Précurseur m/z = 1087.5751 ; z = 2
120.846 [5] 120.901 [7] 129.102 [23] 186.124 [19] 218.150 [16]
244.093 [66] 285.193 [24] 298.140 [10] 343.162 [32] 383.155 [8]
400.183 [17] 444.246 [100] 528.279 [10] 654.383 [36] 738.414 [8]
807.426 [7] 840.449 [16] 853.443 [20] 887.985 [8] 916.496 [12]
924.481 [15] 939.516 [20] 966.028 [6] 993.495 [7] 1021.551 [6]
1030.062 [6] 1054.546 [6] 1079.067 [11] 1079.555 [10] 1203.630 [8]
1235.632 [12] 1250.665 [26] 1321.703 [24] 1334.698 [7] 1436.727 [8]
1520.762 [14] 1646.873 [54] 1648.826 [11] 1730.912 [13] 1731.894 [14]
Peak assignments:
444.246	y4
244.093	b2
1646.873	y16
654.383	y6
343.162	b3
1250.665	y12
285.193	internal VGK
1321.703	y13
129.102	y1-18
853.443	b8
939.516	y9
186.124	internal GK
400.183	b4
218.150	y2
840.449	y8
924.481	b9
1520.762	b15
1730.912	b17
1235.632	b12
916.496	y18^2+
1079.067	prec-17^2+
298.140	internal PEA
528.279	b5
738.414	b7
1436.727	y14
383.155	b4-17
887.985	y17^2+
1334.698	b13
1030.062	y20^2+
1054.546	y10
966.028	y19^2+
Best match: DQVGKPLDAPVDVGEPIPEAK [0.99]
Molecular formula: C96H156N24O33
Theoretical neutral mass: 2173.1267 Da
Precursor error: +4.1 ppm
Intensity explained: 90%
Organism: Methanococcus maripaludis
Observed mass: 2173.136 Da

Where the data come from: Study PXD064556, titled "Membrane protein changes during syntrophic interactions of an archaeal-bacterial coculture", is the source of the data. Species in the dataset: Nitratidesulfovibrio vulgaris str. Hildenborough and Methanococcus maripaludis S2. Proteolytic enzyme: trypsin. MS instrument: Orbitrap Exploris 480 | fragmentation: HCD.